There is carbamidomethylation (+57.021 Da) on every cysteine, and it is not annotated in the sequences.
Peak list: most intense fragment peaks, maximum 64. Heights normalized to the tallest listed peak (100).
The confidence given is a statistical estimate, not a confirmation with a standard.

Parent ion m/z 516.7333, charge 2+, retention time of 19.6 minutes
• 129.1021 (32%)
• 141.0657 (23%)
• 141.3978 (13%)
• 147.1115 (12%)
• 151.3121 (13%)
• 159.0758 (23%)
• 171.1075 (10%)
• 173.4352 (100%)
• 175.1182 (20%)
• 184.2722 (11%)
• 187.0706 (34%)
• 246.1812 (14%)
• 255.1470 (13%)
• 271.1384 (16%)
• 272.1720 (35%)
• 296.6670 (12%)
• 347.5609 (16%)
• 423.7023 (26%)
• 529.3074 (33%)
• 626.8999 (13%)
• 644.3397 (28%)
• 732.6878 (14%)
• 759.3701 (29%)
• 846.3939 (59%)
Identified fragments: y1 +R 175.1182 | y2 +P 272.1720 | y4 +EK 529.3074 | y5 +D 644.3397 | y6 +D 759.3701 | y7 +S 846.3939 | y7²⁺ 423.7023 | b2 +GE 187.0706 | y2-NH3 255.1470 | a2 159.0758
Best hit: GESDDEKPR - confident
PTMs: none
Cleavages seen: 6 of 8
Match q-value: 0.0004
Order not shown by the fragments: G1-E2, E6-K7

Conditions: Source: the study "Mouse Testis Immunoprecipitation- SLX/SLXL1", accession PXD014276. Taxonomy: Mus musculus. Sample conditions: material: testis lysate; treatment: SLX/SLXL1 antibody immunoprecipitation. Peptides were produced with trypsin as the protease. Fragmentation was done with HCD.